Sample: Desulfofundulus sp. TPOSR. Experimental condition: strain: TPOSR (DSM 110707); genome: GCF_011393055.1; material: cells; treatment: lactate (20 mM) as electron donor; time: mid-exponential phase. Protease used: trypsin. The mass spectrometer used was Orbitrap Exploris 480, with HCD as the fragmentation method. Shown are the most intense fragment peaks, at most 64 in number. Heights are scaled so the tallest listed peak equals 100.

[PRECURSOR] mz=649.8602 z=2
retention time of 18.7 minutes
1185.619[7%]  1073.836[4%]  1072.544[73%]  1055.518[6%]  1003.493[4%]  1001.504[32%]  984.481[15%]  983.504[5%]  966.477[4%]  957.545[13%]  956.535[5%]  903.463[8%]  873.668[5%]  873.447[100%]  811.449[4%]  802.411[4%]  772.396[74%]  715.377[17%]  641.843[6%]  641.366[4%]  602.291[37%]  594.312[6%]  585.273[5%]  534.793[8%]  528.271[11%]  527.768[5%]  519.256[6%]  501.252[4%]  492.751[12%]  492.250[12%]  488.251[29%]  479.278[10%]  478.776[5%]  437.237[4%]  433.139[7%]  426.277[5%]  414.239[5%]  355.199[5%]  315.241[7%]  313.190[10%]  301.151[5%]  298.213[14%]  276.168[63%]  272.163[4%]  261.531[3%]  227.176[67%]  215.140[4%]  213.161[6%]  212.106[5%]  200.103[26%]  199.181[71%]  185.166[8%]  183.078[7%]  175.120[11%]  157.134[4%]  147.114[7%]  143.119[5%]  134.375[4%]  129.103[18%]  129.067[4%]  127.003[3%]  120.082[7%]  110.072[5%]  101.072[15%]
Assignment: ILAQTGINPDTR
Match probability: 99%
Modifications: none | Chemical formula: C55H95N17O19 | Monoisotopic mass: 1297.6990 Da | Intensity explained: 77% | Cleavages seen: 10 of 11 | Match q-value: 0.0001 | From protein: Small ribosomal subunit protein uS13 (rpsM, A0A1M6GA40) | Neutral mass: 1297.706 Da | Order not shown by the fragments: P9-D10
Peak annotations:
1185.619[7%][y11]  1073.836[4%][unassigned]  1072.544[73%][y10]  1055.518[6%][y10-NH3]  1003.493[4%][unassigned]  1001.504[32%][y9]  984.481[15%][y9-NH3]  983.504[5%][y9-H2O]  966.477[4%][unassigned]  957.545[13%][unassigned]  956.535[5%][unassigned]  903.463[8%][unassigned]  873.668[5%][unassigned]  873.447[100%][y8]  811.449[4%][unassigned]  802.411[4%][unassigned]  772.396[74%][y7]  715.377[17%][y6]  641.843[6%][unassigned]  641.366[4%][unassigned]  602.291[37%][y5]  594.312[6%][unassigned]  585.273[5%][unassigned]  534.793[8%][unassigned]  528.271[11%][unassigned]  527.768[5%][y10-H2O²⁺]  519.256[6%][unassigned]  501.252[4%][y9²⁺]  492.751[12%][y9-H2O²⁺+i]  492.250[12%][y9-H2O²⁺]  488.251[29%][y4]  479.278[10%][unassigned]  478.776[5%][unassigned]  437.237[4%][unassigned]  433.139[7%][unassigned]  426.277[5%][b4]  414.239[5%][LAQT internal]  355.199[5%][unassigned]  315.241[7%][unassigned]  313.190[10%][LAQ internal]  301.151[5%][AQT internal]  298.213[14%][b3]  276.168[63%][y2]  272.163[4%][TGI internal]  261.531[3%][unassigned]  227.176[67%][b2]  215.140[4%][unassigned]  213.161[6%][unassigned]  212.106[5%][NP internal]  200.103[26%][AQ internal]  199.181[71%][a2]  185.166[8%][unassigned]  183.078[7%][unassigned]  175.120[11%][y1]  157.134[4%][unassigned]  147.114[7%][unassigned]  143.119[5%][unassigned]  134.375[4%][unassigned]  129.103[18%][unassigned]  129.067[4%][unassigned]  127.003[3%][unassigned]  120.082[7%][unassigned]  110.072[5%][unassigned]  101.072[15%][Imm-Q]